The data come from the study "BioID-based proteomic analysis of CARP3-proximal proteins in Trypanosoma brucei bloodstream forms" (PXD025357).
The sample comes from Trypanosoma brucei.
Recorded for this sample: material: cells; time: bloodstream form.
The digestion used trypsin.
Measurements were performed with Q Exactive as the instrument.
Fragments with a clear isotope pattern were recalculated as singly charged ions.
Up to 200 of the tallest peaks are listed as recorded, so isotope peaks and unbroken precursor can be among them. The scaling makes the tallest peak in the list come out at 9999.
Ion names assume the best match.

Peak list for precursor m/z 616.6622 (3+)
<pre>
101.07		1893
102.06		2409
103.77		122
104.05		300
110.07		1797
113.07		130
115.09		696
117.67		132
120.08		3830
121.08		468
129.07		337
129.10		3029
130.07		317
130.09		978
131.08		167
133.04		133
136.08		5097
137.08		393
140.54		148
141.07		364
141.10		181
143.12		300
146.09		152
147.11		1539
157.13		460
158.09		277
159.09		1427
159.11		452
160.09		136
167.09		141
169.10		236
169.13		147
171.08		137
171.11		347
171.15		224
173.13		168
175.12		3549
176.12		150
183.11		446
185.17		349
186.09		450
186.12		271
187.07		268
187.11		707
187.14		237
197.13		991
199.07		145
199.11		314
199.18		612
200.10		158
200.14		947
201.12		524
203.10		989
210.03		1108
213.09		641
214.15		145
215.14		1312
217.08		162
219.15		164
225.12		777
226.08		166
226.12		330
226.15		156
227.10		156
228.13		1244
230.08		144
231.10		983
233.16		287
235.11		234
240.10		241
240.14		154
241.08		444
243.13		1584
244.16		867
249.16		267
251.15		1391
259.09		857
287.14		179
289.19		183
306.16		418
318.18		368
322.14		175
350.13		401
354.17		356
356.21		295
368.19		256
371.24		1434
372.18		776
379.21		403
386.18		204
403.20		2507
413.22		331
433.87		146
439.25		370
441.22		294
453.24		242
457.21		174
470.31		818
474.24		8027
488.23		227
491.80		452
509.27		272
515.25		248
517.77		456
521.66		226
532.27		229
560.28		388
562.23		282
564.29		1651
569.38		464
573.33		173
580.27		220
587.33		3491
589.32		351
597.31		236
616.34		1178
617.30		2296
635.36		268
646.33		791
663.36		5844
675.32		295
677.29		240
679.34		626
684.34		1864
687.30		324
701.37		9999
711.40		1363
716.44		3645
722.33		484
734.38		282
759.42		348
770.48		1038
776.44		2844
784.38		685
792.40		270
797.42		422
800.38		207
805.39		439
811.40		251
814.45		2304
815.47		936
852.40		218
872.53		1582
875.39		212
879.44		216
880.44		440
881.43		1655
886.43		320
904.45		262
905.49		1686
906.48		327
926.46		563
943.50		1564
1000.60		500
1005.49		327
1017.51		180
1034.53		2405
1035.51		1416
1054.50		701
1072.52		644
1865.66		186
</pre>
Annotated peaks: {"175.12": "y(1) +R", "403.20": "y(3) +NN", "474.24": "y(4) +A", "587.33": "y(5) +L", "701.37": "y(6) +N", "814.45": "y(7) +L", "943.50": "y(8) +E", "251.15": "b(2) +LH", "379.21": "b(3) +Q", "564.29": "b(5) +QG", "663.36": "b(6) +V", "776.44": "b(7) +L", "905.49": "b(8) +E", "453.24": "b(8) 2+", "1034.53": "b(9) +E", "517.77": "b(9) 2+", "158.09": "y(1)-NH3", "386.18": "y(3)-NH3", "457.21": "y(4)-NH3", "684.34": "y(6)-NH3", "797.42": "y(7)-NH3", "926.46": "y(8)-NH3", "646.33": "b(6)-NH3", "759.42": "b(7)-NH3", "1017.51": "b(9)-NH3", "635.36": "a(6)", "186.09": "internal-QG", "200.14": "internal-LN-CO", "215.14": "internal-LE-CO", "225.12": "internal-LE-H2O", "228.13": "internal-LN", "231.10": "internal-EE-CO", "241.08": "internal-EE-H2O", "243.13": "internal-LE", "259.09": "internal-EE", "354.17": "internal-LEE-H2O", "372.18": "internal-LEE", "413.22": "internal-QQGV", "101.07": "imm Q", "102.06": "imm E", "110.07": "imm H", "176.12": "y(1) iso1"}
Best hit: LHQQGVLEELNLANNR (99%)
Theoretical neutral mass: 1846.9650 Da
Precursor error: -0.1 ppm
Intensity explained: 51%
Backbone bonds with an ion: 12 of 15
Residues whose order the peaks leave open: L1-H2, Q4-G5